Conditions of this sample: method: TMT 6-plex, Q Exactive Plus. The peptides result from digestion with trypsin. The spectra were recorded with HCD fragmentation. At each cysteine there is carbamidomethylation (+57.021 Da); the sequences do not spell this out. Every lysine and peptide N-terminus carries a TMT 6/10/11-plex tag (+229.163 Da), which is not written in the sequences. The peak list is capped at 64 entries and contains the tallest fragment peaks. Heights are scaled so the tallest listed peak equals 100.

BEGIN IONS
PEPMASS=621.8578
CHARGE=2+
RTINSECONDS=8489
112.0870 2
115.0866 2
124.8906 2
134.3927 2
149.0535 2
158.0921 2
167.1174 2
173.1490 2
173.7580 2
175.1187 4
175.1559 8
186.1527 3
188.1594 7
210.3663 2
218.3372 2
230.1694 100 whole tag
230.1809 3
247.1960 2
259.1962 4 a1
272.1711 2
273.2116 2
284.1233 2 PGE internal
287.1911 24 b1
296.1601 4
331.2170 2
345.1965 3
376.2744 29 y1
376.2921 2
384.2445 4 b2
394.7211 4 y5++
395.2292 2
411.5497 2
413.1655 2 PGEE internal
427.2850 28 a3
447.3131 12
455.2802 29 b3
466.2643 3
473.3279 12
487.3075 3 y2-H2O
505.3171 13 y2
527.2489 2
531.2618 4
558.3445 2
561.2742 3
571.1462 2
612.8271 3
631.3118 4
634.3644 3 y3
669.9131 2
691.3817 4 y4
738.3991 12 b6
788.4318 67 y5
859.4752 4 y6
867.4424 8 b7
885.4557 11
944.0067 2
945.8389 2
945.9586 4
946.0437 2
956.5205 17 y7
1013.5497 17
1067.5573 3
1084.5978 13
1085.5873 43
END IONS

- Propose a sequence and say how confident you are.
  1) GPAPGEEK [0.99]

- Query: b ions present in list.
  b1, b2, b3, b6 and b7.

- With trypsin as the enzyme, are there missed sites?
  No, none.